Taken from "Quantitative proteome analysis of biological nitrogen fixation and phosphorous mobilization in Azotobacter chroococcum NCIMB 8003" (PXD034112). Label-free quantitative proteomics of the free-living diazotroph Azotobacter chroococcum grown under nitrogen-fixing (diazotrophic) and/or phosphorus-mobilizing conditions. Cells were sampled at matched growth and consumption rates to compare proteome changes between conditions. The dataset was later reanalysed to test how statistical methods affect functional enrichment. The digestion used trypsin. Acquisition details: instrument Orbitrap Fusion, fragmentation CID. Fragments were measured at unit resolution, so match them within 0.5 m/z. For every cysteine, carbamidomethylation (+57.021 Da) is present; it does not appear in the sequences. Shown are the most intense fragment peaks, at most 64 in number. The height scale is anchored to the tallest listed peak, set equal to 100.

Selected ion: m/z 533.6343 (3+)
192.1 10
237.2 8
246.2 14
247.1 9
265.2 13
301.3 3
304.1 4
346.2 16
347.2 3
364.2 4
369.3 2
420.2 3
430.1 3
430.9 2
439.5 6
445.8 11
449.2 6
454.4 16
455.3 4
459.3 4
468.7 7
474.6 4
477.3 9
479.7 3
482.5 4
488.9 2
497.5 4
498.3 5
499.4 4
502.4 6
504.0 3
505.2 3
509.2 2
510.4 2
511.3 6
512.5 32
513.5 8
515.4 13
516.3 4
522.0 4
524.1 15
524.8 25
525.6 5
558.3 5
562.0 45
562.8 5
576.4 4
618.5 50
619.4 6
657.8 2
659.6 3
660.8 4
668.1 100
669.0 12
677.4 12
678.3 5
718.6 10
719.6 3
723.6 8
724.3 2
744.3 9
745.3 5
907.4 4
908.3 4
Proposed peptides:
#1 YTVLVSPHVNKDAR (0.99)
Modified residues: none | Elemental formula: C71H115N21O21 | Calculated mass: 1597.8576 Da | Precursor mass error: +14.6 ppm | Matched intensity: 55% | Backbone bonds with an ion: 7 of 13 | Observed mass: 1597.881 Da
Peak assignments: y12^2+ at 668.1 | y11^2+ at 618.5 | y10^2+ at 562.0 | y9^2+ at 512.5 | b3-H2O at 346.2 | y2 at 246.2 | b2 at 265.2 | b12^2+ at 677.4 | y12^3+ at 445.8 | y13^2+ at 718.6 | b4 at 477.3 | a2 at 237.2 | b5 at 576.4 | b3 at 364.2 | b4-H2O at 459.3 | y7^2+ at 420.2